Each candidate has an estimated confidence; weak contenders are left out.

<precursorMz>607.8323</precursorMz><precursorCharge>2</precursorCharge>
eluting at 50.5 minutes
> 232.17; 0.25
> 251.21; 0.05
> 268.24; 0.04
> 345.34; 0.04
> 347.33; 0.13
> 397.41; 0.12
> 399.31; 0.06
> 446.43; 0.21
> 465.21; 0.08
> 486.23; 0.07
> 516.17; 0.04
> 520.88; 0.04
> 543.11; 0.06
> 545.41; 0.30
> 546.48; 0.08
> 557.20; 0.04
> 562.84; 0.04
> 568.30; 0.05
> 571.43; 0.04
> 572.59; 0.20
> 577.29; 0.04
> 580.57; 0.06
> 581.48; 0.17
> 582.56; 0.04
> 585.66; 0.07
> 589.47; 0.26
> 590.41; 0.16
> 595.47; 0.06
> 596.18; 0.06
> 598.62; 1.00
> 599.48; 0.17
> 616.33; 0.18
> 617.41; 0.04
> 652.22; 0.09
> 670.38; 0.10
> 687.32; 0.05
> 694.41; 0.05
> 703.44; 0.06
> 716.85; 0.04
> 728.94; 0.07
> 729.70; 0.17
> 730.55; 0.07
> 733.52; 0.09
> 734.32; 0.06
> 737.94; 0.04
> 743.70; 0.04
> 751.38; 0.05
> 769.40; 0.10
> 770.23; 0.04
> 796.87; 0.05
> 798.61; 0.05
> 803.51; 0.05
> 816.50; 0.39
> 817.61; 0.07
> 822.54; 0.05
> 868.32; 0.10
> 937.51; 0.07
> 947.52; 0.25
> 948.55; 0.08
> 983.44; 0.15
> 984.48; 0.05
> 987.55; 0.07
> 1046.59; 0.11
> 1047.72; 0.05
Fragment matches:
y(2) +GR 232.17
y(3) +D 347.33
y(4) +V 446.43
y(5) +V 545.41
y(6) +A 616.33
y(8) +SI 816.50
y(9) +M 947.52
y(10) +V 1046.59
y(11)^2 +P 572.59
b(3) +APV 268.24
b(4) +M 399.31
b(5) +S 486.23
b(7) +IA 670.38
b(8) +V 769.40
b(9) +V 868.32
b(10) +D 983.44
y(8)-H2O 798.61
b(6)-H2O 581.48
b(8)-H2O 751.38
parent-H2O^2 598.62
y(5)+i 546.48
b(6)-H2O+i 582.56
y(6)+i 617.41
b(8)+i 770.23
y(8)+i 817.61
y(9)+i 948.55
b(10)+i 984.48
y(10)+i 1047.72
Top candidate: APVMSIAVVDGR (confidence 99%)
Modifications: none | Chemical formula: C52H91N15O16S | Calculated mass: 1213.6489 Da | Bond coverage: 10 of 11 | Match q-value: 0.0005 | Order not fixed by the main ion series: G11-R12

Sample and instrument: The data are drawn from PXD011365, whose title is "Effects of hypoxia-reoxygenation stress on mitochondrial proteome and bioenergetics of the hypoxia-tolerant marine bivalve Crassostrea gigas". The sample derives from Magallana gigas. The sample: material: gill mitochondria. The proteins had been digested by trypsin. The data were collected using CID fragmentation. Fragment tolerance: 0.5 m/z.